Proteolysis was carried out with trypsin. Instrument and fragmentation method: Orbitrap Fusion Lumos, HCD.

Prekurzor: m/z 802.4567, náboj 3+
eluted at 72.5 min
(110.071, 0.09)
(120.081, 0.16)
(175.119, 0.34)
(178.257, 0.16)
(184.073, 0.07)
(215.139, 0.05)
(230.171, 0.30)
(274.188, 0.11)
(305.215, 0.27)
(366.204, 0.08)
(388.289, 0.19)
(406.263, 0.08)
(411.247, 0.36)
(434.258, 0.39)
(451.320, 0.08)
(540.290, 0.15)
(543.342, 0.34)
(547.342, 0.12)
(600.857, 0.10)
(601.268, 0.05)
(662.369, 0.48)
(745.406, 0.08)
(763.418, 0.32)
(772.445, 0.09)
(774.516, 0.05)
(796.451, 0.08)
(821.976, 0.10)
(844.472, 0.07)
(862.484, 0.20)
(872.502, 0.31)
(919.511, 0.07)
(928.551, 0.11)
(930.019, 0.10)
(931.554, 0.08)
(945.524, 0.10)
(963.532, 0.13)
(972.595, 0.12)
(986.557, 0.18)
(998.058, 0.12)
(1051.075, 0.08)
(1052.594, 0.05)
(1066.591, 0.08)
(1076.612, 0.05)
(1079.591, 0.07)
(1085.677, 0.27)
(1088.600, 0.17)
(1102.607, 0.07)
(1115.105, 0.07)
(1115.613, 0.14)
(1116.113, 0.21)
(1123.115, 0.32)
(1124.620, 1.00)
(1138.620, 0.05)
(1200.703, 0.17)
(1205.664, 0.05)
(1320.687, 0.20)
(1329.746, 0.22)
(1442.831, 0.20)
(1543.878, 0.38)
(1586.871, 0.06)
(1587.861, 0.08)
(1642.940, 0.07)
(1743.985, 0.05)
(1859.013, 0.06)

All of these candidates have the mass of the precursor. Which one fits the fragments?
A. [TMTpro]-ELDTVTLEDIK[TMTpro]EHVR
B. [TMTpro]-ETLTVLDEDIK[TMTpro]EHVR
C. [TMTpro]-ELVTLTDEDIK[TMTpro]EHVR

Option: A; peptide: [TMTpro]-ELDTVTLEDIK[TMTpro]EHVR.

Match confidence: very high
Explained peaks:
| m/z | ion |
|---|---|
| 175.119 | y1 |
| 274.188 | y2 |
| 411.247 | y3 |
| 540.290 | y4 |
| 972.595 | y5 |
| 1085.677 | y6 |
| 543.342 | y6^2 |
| 1200.703 | y7 |
| 600.857 | y7^2 |
| 1329.746 | y8 |
| 1442.831 | y9 |
| 1543.878 | y10 |
| 772.445 | y10^2 |
| 1642.940 | y11 |
| 821.976 | y11^2 |
| 1743.985 | y12 |
| 872.502 | y12^2 |
| 1859.013 | y13 |
| 930.019 | y13^2 |
| 986.557 | y14^2 |
| 434.258 | b1 |
| 547.342 | b2 |
| 662.369 | b3 |
| 763.418 | b4 |
| 862.484 | b5 |
| 963.532 | b6 |
| 1076.612 | b7 |
| 1205.664 | b8 |
| 1320.687 | b9 |
| 998.058 | b12^2 |
| 1066.591 | b13^2 |
| 745.406 | b4-H2O |
| 844.472 | b5-H2O |
| 945.524 | b6-H2O |
| 406.263 | a1 |
| 796.451 | precursor-H2O^3 |
| 215.139 | int. TL |
| 110.071 | imm H |
| 305.215 | cleaved tag |